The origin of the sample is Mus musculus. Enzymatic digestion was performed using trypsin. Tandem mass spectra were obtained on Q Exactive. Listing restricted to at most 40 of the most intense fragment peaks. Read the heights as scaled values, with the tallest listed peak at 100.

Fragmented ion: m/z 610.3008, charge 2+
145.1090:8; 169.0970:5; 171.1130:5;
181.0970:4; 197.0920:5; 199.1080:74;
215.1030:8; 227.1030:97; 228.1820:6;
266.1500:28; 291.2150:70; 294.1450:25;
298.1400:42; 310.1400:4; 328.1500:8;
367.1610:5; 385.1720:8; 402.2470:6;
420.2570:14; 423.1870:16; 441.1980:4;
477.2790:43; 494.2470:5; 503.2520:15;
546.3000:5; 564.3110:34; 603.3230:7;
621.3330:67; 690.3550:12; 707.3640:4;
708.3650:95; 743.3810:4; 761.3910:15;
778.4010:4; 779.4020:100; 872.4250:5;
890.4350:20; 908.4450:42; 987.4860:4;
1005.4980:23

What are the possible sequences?
[+42.0106]-ATPEASGSGEK[+144.1021]
Certainty: 0.99
Could also be: none in contention

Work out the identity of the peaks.
145.1090 = intact tag, 171.1130 = internal TP-CO, 181.0970 = internal TP-H2O, 197.0920 = b2-H2O, 199.1080 = internal TP, 215.1030 = b2, 227.1030 = internal PE, 291.2150 = y1, 294.1450 = b3-H2O, 298.1400 = internal PEA, 310.1400 = internal TPE-H2O, 328.1500 = internal TPE, 385.1720 = internal PEAS, 402.2470 = y2-H2O, 420.2570 = y2, 423.1870 = b4-H2O, 441.1980 = b4, 477.2790 = y3, 494.2470 = y9-H2O++, 503.2520 = y9++, 546.3000 = y4-H2O, 564.3110 = y4, 603.3230 = y5-H2O, 621.3330 = y5, 690.3550 = y6-H2O, 708.3650 = y6, 761.3910 = y7-H2O, 779.4020 = y7, 890.4350 = y8-H2O, 908.4450 = y8, 987.4860 = y9-H2O, 1005.4980 = y9

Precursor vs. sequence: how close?
The expected m/z is 610.2998, making the error +1.7 ppm.

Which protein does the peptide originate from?
Cytochrome b5 type B (Cyb5b, Q9CQX2), residues 2 to 12.

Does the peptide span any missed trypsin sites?
No site was missed.